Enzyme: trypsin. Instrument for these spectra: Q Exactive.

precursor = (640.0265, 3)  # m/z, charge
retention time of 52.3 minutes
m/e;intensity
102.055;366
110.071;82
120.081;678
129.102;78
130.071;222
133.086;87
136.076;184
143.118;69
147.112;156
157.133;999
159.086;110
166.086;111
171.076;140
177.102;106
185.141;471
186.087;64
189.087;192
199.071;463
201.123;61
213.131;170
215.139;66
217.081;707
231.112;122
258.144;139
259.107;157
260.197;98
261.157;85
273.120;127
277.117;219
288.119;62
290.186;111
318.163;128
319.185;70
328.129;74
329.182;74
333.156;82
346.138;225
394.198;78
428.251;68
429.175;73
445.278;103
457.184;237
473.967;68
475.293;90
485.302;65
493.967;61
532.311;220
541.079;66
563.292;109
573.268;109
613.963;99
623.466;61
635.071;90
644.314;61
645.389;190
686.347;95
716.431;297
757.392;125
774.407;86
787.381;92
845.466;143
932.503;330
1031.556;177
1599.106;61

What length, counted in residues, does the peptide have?
19 residues in total.

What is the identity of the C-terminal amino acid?
K (lysine).

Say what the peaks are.
y1 at 147.112, y2 at 260.197, y4 at 445.278, y5 at 532.311, y6 at 645.389, y7 at 716.431, y8 at 845.466, y9 at 932.503, y10 at 1031.556, b4 at 329.182, b8 at 774.407, y1-18 at 129.102, y4-17 at 428.251, y5-17^2+ at 258.144, b8-17 at 757.392, a2 at 157.133, internal SNA at 273.120, internal SEA at 288.119, internal ANF at 333.156, Imm-E at 102.055, Imm-F at 120.081

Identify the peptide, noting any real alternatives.
AISGLANFLVSEALSNALK [99%]

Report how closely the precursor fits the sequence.
We calculate m/z 640.0263, so the error is +0.3 ppm.

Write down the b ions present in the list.
b4 and b8.

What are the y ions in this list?
y1, y2, y4, y5, y6, y7, y8, y9 and y10.